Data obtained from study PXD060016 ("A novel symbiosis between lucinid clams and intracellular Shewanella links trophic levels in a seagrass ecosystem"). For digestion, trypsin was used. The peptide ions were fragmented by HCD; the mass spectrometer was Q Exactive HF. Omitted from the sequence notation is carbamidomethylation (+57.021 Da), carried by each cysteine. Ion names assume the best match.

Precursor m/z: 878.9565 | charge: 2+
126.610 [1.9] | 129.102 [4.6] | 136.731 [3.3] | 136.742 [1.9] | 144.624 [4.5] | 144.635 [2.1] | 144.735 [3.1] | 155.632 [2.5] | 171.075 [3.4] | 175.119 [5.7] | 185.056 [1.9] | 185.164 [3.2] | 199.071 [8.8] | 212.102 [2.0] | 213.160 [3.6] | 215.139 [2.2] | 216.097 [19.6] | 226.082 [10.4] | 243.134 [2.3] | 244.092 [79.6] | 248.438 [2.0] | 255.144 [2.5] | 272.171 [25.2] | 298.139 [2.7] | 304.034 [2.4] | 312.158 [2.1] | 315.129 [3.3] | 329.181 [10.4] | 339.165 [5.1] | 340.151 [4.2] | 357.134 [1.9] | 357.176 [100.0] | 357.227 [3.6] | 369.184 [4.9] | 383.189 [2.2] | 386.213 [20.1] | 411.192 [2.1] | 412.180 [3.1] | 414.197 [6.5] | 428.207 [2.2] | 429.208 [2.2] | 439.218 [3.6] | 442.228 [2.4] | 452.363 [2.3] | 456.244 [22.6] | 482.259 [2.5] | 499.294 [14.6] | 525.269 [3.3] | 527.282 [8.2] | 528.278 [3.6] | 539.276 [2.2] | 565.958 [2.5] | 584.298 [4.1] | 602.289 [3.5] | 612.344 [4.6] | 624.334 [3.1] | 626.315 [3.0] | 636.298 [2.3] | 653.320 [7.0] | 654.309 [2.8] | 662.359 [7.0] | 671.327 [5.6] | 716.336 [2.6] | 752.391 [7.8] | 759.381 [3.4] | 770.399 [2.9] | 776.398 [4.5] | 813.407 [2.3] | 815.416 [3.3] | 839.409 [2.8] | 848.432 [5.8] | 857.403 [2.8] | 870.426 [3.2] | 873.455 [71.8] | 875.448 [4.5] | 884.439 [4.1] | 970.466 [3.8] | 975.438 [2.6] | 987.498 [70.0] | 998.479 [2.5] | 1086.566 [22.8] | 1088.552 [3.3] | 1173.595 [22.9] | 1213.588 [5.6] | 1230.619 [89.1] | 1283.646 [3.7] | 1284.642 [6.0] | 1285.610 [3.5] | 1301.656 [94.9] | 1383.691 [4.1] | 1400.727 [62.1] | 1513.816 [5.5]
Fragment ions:
b3+	357.18
y12+	1301.66
y11+	1230.62
b2+	244.09
y7+	873.46
y8+	987.50
y13+	1400.73
y2+	272.17
y10+	1173.60
y9+	1086.57
b4+	456.24
y3+	386.21
a2+	216.10
y4+	499.29
b2-H2O+	226.08
a3+	329.18
b5+	527.28
b8-H2O+	752.39
y5+	662.36
b7-H2O+	653.32
y12-NH3+	1284.64
y1+	175.12
b7+	671.33
y11-NH3+	1213.59
y14+	1513.82
b3-H2O+	339.17
y3-NH3+	369.18
y6+	776.40
b3-NH3+	340.15
b9+	884.44
y13-NH3+	1383.69
b6+	584.30
y8-NH3+	970.47
y12-H2O+	1283.65
b4-NH3+	439.22
IV internal	213.16
PNYIN internal	602.29
y6-NH3+	759.38
precursor-NH3++	870.43
IV-CO internal	185.16
b8+	770.40
b7-NH3+	654.31
y2-NH3+	255.14
y15-NH3++	813.41
EI internal	243.13
EI-CO internal	215.14
NP internal	212.10
Sequences that fit:
1. NEIVAGSVNPNYINPR 99%
Calculated mass: 1755.8904 Da
Explained intensity: 86%
Cleavages seen: 14 of 15
From protein: Adenylyl-sulfate reductase subunit alpha (aprA, A0A9E4N5I0)